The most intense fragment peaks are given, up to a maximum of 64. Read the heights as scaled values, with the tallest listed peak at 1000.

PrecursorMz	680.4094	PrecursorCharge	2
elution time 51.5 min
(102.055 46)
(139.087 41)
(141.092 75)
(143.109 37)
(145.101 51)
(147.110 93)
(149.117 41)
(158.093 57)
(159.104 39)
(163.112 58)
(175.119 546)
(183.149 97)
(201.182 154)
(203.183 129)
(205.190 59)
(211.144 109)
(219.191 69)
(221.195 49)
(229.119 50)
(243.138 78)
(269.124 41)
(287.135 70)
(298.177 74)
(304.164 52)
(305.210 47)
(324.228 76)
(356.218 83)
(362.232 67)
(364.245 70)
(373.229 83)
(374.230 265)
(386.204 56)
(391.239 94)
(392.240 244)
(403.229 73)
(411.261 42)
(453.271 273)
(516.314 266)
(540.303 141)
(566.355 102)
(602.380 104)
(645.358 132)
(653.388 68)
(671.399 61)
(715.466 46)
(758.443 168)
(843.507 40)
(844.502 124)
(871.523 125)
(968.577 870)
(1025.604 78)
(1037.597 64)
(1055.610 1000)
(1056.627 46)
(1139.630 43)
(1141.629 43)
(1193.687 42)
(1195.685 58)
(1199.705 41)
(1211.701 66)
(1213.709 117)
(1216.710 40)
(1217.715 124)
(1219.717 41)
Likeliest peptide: (+304.21)-SPLLEIVER
Certainty: confident, 99%
Modified residues: an iTRAQ 8-plex tag on the N-terminus
Formula: C54[13C]7H106N15[15N]O18
Calculated monoisotopic mass: 1358.8076 Da
Matched intensity: 52%
Source protein: Twinfilin-1 (TWF1, A0A452FT74)
Residues: 318-326
Precursor neutral mass: 1358.804 Da
Stretches of unproven order: none
Peak annotations:
102.055,immonium E
158.093,y1-NH3
175.119,y1
183.149,PL-CO internal
211.144,PL internal
229.119,VE internal
287.135,y2-NH3
304.164,y2
305.210,whole tag
324.228,PLL internal
356.218,LLE internal
364.245,a1
386.204,y3-NH3
392.240,b1
403.229,y3
453.271,PLLE internal
516.314,y4
566.355,PLLEI internal
602.380,b3
645.358,y5
671.399,precursor-H2O++
715.466,b4
758.443,y6
844.502,b5
871.523,y7
968.577,y8

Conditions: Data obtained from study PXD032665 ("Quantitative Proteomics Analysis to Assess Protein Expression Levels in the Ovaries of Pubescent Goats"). The sample analysed here came from Capra hircus. Experimental condition: strain: Anhui white goat; material: ovary; itraq mix: prepubertal and pubertal ovaries. Digest: trypsin. The mass spectrometer was Q Exactive HF.